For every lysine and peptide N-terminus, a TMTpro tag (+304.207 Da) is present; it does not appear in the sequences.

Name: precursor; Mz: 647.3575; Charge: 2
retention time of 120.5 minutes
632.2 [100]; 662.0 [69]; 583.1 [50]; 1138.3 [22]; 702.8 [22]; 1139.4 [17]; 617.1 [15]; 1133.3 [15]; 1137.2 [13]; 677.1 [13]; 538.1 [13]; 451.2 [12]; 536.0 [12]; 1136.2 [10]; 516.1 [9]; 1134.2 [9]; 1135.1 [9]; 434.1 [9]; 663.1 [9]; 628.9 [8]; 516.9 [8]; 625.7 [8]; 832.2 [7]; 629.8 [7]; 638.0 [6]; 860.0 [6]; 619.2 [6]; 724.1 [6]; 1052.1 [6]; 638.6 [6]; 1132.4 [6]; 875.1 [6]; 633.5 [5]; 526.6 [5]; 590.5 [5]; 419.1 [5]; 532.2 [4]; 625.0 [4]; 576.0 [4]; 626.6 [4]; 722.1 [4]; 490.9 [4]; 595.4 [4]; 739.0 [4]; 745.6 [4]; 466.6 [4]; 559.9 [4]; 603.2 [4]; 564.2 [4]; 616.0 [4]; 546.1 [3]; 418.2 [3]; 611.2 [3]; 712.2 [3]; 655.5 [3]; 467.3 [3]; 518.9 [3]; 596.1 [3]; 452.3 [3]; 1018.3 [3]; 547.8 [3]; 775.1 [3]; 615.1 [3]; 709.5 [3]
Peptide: ELDLGWTR (85%)
Mods: only the fixed ones | Monoisotopic mass: 1292.7049 Da | Error: -3.5 ppm | Explained intensity: 31% | Backbone bonds with an ion: 4 of 7 | Neutral mass: 1292.700 Da
Interpreted peaks: b1 (434.1), y5 (632.2), b3 (662.0), b3 M+1 (663.1), b5 (832.2), b6 (1018.3)

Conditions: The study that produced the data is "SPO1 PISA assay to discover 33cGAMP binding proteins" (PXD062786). Species of origin: Bacillus phage SPO1. The study asks which proteins in Bacillus phage SPO1-infected cell lysate bind the bacterial immune signal 3′3′-cGAMP, as part of discovering the anti-CBASS protein Acb4. Lysates were incubated with buffer, 3′3′-cGAMP or 3′3′-cGG, heated across a temperature gradient, and the soluble proteins were compared by TMT-multiplexed proteome integral solubility alteration (PISA) proteomics. The sample: material: phage-infected cell lysate; extract: soluble protein after heat treatment (PISA); multiplexed conditions: buffer control, 3′3′-cGAMP 200 µM, 3′3′-cGG 200 µM; heat gradient 48–58 °C. Proteolysis was carried out with trypsin. MS instrument: Orbitrap Eclipse | fragmentation: CID. Expect fragment mass errors of up to 0.5 m/z.